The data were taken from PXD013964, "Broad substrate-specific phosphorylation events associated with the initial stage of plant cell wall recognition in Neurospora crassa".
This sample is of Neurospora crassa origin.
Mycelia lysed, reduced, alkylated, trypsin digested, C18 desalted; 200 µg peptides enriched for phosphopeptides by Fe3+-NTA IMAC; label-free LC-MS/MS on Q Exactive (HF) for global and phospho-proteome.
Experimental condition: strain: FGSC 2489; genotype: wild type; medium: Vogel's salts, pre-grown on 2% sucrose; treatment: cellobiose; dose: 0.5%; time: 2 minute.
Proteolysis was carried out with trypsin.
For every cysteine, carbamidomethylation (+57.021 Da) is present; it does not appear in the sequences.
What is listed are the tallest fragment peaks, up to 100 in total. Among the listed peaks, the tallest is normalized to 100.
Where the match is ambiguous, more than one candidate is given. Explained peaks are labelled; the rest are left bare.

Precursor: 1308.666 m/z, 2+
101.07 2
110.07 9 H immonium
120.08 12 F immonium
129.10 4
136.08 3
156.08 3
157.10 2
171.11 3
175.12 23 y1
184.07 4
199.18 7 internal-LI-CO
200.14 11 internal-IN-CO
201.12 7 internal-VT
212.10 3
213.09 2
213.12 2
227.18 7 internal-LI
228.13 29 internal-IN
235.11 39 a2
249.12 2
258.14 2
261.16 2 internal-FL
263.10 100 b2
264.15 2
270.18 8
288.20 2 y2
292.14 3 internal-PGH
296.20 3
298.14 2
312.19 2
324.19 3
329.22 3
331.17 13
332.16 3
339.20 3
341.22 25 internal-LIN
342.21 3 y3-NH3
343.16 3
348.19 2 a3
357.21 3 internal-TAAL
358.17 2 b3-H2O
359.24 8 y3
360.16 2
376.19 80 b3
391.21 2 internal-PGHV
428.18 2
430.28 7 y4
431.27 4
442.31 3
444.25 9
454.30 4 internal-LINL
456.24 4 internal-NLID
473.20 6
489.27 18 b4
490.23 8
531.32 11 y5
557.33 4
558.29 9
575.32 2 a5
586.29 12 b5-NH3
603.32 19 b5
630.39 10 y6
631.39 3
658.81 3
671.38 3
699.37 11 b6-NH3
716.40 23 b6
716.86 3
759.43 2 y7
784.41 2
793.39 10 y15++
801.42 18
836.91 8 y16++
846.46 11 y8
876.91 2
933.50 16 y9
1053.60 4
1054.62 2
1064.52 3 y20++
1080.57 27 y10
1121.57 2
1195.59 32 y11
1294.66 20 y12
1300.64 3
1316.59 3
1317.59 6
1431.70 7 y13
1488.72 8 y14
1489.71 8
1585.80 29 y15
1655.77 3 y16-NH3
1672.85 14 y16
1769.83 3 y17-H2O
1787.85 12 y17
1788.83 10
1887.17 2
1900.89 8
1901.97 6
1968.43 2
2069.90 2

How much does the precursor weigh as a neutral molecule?
By the relation M = (m/z − 1.00728) × 2, M is 2615.317 Da.

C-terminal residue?
R, arginine.

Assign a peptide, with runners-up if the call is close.
DFLINLIDSPGHVDFSSEVTAALR 99%